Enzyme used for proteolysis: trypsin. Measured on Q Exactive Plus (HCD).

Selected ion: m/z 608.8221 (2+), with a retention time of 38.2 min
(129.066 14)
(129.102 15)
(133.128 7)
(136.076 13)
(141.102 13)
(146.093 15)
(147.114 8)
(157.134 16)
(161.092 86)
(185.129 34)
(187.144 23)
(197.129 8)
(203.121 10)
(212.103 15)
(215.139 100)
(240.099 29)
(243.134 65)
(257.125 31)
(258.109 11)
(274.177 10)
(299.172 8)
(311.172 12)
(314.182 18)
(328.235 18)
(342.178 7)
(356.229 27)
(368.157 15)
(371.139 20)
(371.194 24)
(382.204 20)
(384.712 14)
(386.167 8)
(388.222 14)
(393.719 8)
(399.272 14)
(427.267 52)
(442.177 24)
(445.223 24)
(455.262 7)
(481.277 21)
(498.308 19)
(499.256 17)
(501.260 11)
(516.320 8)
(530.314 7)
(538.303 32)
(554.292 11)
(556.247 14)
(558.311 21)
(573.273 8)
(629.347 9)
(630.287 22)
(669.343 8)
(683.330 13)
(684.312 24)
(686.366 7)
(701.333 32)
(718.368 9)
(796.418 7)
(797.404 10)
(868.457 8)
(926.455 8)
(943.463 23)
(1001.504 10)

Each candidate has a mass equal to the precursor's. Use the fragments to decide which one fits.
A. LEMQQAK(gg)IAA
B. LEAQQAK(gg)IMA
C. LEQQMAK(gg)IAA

C.

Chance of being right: 0.99
Peaks accounted for:
161.092  y2
215.139  a2
243.134  b2
274.177  y3
368.157  internal EQQ-18
371.194  b3
386.167  internal EQQ
427.267  internal AK(gg)I
445.223  internal MAK(gg)
498.308  y4-18
499.256  b4
516.320  y4
558.311  internal MAK(gg)I
630.287  b5
683.330  b6-18
684.312  b6-17
701.333  b6
926.455  b7-17
943.463  b7